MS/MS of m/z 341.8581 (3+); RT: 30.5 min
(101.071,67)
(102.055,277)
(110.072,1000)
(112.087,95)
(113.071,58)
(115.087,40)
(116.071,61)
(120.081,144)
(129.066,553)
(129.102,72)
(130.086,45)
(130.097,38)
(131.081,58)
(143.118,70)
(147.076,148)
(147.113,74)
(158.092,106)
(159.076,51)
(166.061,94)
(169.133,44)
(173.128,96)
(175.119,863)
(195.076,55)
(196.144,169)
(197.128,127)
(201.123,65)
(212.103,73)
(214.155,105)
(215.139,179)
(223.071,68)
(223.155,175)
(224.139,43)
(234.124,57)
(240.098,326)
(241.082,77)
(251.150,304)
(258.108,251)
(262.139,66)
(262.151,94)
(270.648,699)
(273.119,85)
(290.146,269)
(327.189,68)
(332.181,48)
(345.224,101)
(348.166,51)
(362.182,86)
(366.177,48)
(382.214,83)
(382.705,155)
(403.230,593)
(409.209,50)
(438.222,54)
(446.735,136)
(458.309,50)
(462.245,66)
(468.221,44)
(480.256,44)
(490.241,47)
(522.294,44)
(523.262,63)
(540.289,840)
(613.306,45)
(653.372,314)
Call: LEQIHLDR
Assignment confidence: firm, 99%
Other possibilities: n/a
Molecular formula: C44H74N14O14 | Monoisotopic mass: 1022.5509 Da | Cleavages seen: 5 of 7 | Measured neutral mass: 1022.552 Da | Termini: one end was not made by the enzyme | Stretches of unproven order: L1-Q3
What each peak is:
(101.071,67) = Imm-Q
(102.055,277) = Imm-E
(110.072,1000) = Imm-H
(112.087,95) = Imm-R-17
(113.071,58) = n/a
(115.087,40) = n/a
(116.071,61) = n/a
(120.081,144) = n/a
(129.066,553) = n/a
(129.102,72) = n/a
(130.086,45) = n/a
(130.097,38) = n/a
(131.081,58) = n/a
(143.118,70) = n/a
(147.076,148) = n/a
(147.113,74) = n/a
(158.092,106) = y(1)-17
(159.076,51) = n/a
(166.061,94) = n/a
(169.133,44) = n/a
(173.128,96) = n/a
(175.119,863) = y(1)
(195.076,55) = n/a
(196.144,169) = n/a
(197.128,127) = n/a
(201.123,65) = n/a
(212.103,73) = n/a
(214.155,105) = n/a
(215.139,179) = a(2)
(223.071,68) = n/a
(223.155,175) = internal IH-28
(224.139,43) = n/a
(234.124,57) = n/a
(240.098,326) = internal EQ-18
(241.082,77) = n/a
(251.150,304) = internal IH
(258.108,251) = internal EQ
(262.139,66) = n/a
(262.151,94) = n/a
(270.648,699) = y(4)(2+)
(273.119,85) = y(2)-17
(290.146,269) = y(2)
(327.189,68) = y(5)(2+)
(332.181,48) = n/a
(345.224,101) = n/a
(348.166,51) = n/a
(362.182,86) = n/a
(366.177,48) = internal HLD
(382.214,83) = y(6)-18(2+)
(382.705,155) = y(6)-17(2+)
(403.230,593) = y(3)
(409.209,50) = n/a
(438.222,54) = n/a
(446.735,136) = y(7)-18(2+)
(458.309,50) = n/a
(462.245,66) = n/a
(468.221,44) = n/a
(480.256,44) = n/a
(490.241,47) = n/a
(522.294,44) = n/a
(523.262,63) = y(4)-17
(540.289,840) = y(4)
(613.306,45) = n/a
(653.372,314) = y(5)

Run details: Sample from Synechococcus elongatus PCC 7942 = FACHB-805. The study examines how thylakoid membranes and photosynthetic complexes are formed in the cyanobacterium Synechococcus elongatus PCC 7942. Thylakoid biogenesis was modulated by light: cultures were grown 14 days under growth light or high light, then the high-light culture was moved to low light for 5 days. Thylakoid membrane proteomes were compared across these stages by label-free quantification. The sample: strain: PCC 7942; material: isolated thylakoid membranes; genotype: wild type; medium: BG11; treatment: growth light (40 µmol photons m-2 s-1); time: 14 days. Protease used: trypsin. Instrument = Q Exactive.